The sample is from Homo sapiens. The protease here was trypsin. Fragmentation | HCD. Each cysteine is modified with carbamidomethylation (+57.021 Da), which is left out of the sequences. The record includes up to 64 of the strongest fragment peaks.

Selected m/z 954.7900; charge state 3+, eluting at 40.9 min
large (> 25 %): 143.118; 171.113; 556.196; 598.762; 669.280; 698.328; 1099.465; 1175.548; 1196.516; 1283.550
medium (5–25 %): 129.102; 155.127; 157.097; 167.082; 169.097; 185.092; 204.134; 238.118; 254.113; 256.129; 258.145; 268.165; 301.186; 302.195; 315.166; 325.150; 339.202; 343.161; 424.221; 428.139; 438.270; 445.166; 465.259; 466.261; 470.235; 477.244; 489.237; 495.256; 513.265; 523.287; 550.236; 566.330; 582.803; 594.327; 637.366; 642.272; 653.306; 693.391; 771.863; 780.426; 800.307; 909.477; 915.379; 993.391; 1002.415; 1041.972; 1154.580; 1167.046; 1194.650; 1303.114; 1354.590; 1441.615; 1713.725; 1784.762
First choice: GLSPSAPAVAVQASNASASPPSGCPMHEGK
Conf.: 99%
Molecular formula: C119H192N36O42S2
Calculated monoisotopic mass: 2861.3436 Da
Share of listed intensity explained: 74%
Bonds covered: 16 of 29
Measured neutral mass: 2861.348 Da
Residues whose order the peaks leave open: G1-L2, P4-A6, P7-V9, A10-Q12, S14-A16, G23-C24, P25-M26, H27-E28, G29-K30
Identified fragments:
ion	m/z
y1-H2O	129.10
a2	143.12
int. SP-CO	157.10
int. SP-H2O	167.08
int. AP	169.10
b2	171.11
int. SP	185.09
y2	204.13
int. PSA-H2O	238.12
int. PSA	256.13
b3	258.15
int. PAV	268.17
y3-H2O	315.17
int. APAV	339.20
int. SPSA	343.16
b5-H2O	424.22
int. PAVAV	438.27
y4	470.24
b6-H2O	495.26
b6	513.27
int. PSAPAV	523.29
y10++	550.24
int. PAVAVQ	566.33
y11++	598.76
y12++	642.27
y13-NH3++	669.28
y6	698.33
b9	780.43
y8	915.38
y9	1002.42
y21++	1041.97
y10	1099.47
y24++	1175.55
y11	1196.52
y12	1283.55
y27++	1303.11
y13	1354.59
y14	1441.62
y17	1713.73
y18	1784.76